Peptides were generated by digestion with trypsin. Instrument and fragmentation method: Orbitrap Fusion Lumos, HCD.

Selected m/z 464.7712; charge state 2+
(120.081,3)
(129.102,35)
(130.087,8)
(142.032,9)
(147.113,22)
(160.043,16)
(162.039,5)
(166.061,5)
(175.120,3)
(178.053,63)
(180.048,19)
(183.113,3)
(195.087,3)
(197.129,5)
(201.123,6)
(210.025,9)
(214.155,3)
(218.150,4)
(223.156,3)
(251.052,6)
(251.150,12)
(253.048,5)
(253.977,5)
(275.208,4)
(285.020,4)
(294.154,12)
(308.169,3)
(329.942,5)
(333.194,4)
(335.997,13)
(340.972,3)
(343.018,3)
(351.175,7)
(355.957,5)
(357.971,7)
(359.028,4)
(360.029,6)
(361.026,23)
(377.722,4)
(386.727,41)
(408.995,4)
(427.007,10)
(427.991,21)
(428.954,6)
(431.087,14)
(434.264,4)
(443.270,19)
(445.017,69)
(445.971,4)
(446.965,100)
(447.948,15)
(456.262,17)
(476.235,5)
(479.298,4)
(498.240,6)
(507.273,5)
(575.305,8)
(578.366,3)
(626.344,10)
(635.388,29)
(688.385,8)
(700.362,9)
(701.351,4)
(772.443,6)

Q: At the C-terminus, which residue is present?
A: Lysine, i.e. K.

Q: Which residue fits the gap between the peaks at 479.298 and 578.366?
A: The observed gap, 99.068, agrees with the residue mass of valine (V), 99.068.

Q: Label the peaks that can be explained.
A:
386.73 y_7^2+
129.10 a_1
635.39 y_6
147.11 y_1
456.26 prec-17^2+
294.15 b_2
130.09 y_1-17
351.18 b_3
772.44 y_7
507.27 b_5
275.21 y_2
333.19 int. GFK
479.30 y_4
578.37 y_5
120.08 imm F

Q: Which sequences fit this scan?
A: [+43.0058]-IHGVGFKK
Probability: 90%

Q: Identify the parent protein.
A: Large ribosomal subunit protein eL31 (Rpl31, P62900), residues 33 to 40.

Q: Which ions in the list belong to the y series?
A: y1, y2, y4, y5, y6 and y7.

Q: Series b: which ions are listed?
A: b2, b3 and b5.